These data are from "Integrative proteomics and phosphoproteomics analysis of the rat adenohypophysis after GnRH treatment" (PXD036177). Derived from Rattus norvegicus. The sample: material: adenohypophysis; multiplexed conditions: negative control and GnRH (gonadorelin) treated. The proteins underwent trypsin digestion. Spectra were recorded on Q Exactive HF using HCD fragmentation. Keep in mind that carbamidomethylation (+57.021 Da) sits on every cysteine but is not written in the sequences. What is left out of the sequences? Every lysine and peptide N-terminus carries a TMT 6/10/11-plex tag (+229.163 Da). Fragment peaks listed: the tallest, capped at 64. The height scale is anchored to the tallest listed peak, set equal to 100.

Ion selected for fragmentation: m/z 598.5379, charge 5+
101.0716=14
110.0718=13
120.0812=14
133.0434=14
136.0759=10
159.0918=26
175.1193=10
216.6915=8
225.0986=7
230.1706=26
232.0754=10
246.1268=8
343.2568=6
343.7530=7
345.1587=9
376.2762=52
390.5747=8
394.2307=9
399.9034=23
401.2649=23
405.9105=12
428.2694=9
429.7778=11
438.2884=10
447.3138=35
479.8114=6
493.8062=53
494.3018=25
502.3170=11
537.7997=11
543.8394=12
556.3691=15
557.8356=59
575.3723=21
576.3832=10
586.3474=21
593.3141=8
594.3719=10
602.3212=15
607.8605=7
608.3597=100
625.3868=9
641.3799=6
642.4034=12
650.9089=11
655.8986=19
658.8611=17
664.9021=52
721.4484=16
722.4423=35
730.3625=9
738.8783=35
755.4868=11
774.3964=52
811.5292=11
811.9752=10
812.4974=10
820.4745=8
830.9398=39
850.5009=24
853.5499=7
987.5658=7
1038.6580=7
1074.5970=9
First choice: KVDGQQTIIACIESHQFQAK
ID confidence: almost certain, 99%
Calculated mass: 2987.6471 Da | Backbone bonds with an ion: 18 of 19 | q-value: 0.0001 | Protein: F-actin-capping protein subunit alpha-2 (Capza2, Q3T1K5) | Precursor neutral mass: 2987.653 Da | Stretches of unproven order: K1-V2
Ion assignments:
imm. Q 101.0716
imm. H 110.0718
imm. F 120.0812
imm. C(cam) 133.0434
SH internal 225.0986
intact tag 230.1706
AC internal 232.0754
b2++ 343.7530
IAC internal 345.1587
y1 376.2762
b3++ 401.2649
b4++ 429.7778
y2 447.3138
b5++ 493.8062
y7++ 537.7997
b6++ 557.8356
y3 575.3723
y8-H2O++ 593.3141
y8++ 602.3212
b7++ 608.3597
b8-H2O++ 655.8986
y9++ 658.8611
b8++ 664.9021
b9++ 721.4484
y4 722.4423
y10-NH3++ 730.3625
y10++ 738.8783
y11++ 774.3964
y12++ 830.9398
y5 850.5009
y6 987.5658
y7 1074.5970